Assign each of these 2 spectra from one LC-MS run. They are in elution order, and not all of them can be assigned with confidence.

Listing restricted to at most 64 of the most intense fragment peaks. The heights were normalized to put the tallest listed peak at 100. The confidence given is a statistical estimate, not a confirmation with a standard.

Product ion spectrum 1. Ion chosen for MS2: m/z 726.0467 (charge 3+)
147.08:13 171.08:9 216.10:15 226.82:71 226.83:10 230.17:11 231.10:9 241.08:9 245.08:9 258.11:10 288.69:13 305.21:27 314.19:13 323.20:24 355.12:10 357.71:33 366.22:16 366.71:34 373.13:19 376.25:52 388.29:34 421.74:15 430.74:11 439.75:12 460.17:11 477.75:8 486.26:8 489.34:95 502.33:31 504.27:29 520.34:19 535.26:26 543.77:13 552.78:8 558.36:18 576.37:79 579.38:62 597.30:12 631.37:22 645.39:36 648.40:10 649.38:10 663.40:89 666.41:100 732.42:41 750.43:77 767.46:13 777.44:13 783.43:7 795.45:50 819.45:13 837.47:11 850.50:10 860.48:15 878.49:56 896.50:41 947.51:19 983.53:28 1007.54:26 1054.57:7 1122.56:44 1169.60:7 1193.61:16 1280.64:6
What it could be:
#1 [+304.2071]-AISSSQEN[+0.9840]ASTESK[+304.2071]Q | 0.99
Neutral mass: 2175.118 Da
Peak annotations: 147.08 = y1, 216.10 = internal-SQ, 231.10 = internal-TE, 245.08 = internal-EN[+0.9840], 258.11 = internal-QE, 305.21 = tag ion, 355.12 = internal-QEN[+0.9840]-H2O, 373.13 = internal-QEN[+0.9840], 376.25 = b1, 439.75 = y5-H2O++, 460.17 = internal-SQEN[+0.9840], 489.34 = b2, 502.33 = internal-SK[+304.2071]-H2O, 520.34 = internal-SK[+304.2071], 558.36 = b3-H2O, 576.37 = b3, 579.38 = y2, 645.39 = b4-H2O, 648.40 = y3-H2O, 649.38 = y3-NH3, 663.40 = b4, 666.41 = y3, 732.42 = b5-H2O, 750.43 = b5, 777.44 = y4-H2O, 795.45 = y4, 850.50 = a6, 860.48 = b6-H2O, 878.49 = b6, 896.50 = y5, 983.53 = y6, 1007.54 = b7, 1054.57 = y7, 1122.56 = b8, 1169.60 = y8, 1193.61 = b9, 1280.64 = b10

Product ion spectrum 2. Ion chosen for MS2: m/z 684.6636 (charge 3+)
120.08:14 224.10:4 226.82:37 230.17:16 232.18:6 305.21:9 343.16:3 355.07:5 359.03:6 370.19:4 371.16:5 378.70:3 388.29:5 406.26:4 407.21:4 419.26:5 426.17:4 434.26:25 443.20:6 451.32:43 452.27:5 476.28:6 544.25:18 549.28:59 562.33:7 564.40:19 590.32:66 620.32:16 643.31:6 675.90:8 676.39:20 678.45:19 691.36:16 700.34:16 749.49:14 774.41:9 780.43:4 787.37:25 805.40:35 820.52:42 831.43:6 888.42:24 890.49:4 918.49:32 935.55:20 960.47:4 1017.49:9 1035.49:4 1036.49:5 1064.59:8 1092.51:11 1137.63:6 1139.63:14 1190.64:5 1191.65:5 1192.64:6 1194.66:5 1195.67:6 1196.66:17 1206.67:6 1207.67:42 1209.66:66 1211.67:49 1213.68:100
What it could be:
#1 [+304.2071]-NGNPSGEGFTSGVTN[-17.0265]NGR | 0.35
#2 [+304.2071]-NGNPSGEGFTSGVTNN[-17.0265]GR | 0.35
Neutral mass: 2050.969 Da
Peak annotations (top candidate): 120.08 = imm F, 305.21 = tag ion, 371.16 = internal-PSGE, 419.26 = b1, 426.17 = y4-NH3, 443.20 = y4, 476.28 = b2, 544.25 = y5, 562.33 = a3, 590.32 = b3, 643.31 = y6, 700.34 = y7, 774.41 = b5, 787.37 = y8, 831.43 = b6, 888.42 = y9, 960.47 = b7, 1017.49 = b8, 1035.49 = y10, 1092.51 = y11

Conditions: Proteins were subjected to digestion with trypsin. MS used: Orbitrap Fusion Lumos.